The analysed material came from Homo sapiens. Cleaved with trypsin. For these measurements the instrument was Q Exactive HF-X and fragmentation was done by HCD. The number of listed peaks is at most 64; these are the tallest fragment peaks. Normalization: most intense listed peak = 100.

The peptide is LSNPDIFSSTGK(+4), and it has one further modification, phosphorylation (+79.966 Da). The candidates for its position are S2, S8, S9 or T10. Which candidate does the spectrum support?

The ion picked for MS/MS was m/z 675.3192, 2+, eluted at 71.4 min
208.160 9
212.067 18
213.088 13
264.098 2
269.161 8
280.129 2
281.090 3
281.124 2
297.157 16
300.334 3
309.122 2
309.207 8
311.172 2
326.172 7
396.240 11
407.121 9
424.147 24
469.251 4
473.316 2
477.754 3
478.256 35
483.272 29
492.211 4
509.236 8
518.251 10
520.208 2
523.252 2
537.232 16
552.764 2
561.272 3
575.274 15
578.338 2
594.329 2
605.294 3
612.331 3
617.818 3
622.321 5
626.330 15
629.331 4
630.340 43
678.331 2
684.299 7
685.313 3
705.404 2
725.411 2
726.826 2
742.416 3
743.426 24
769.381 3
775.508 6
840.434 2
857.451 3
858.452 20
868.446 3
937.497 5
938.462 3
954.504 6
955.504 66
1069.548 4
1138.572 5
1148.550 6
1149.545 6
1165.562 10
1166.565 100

Agreement with y9(2+) at 478.256, y6 at 630.340 and y9 at 955.504 is found for S2 but not for S8. For y9(2+) at 478.256, y6 at 630.340 and y9 at 955.504, S2 gives a match and placement on S9 gives none. Putting the modification on S2 matches y9(2+) at 478.256, y6 at 630.340 and y9 at 955.504; putting it on T10 does not. With the modification at S2, the peptide reads LS(ph)NPDIFSSTGK(+4).

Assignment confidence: 0.99
Interpreted peaks:
- 208.160: y2
- 309.207: y3
- 396.240: y4
- 483.272: y5
- 630.340: y6
- 743.426: y7
- 858.452: y8
- 955.504: y9
- 478.256: y9(2+)
- 1069.548: y10
- 281.090: b2
- 612.331: y6-18
- 725.411: y7-18
- 840.434: y8-18
- 937.497: y9-18
- 469.251: y9-18(2+)
- 1138.572: y11-98
- 297.157: b3-98
- 509.236: b5-98
- 622.321: b6-98
- 626.330: parent-98(2+)
- 213.088: internal-PD
- 326.172: internal-PDI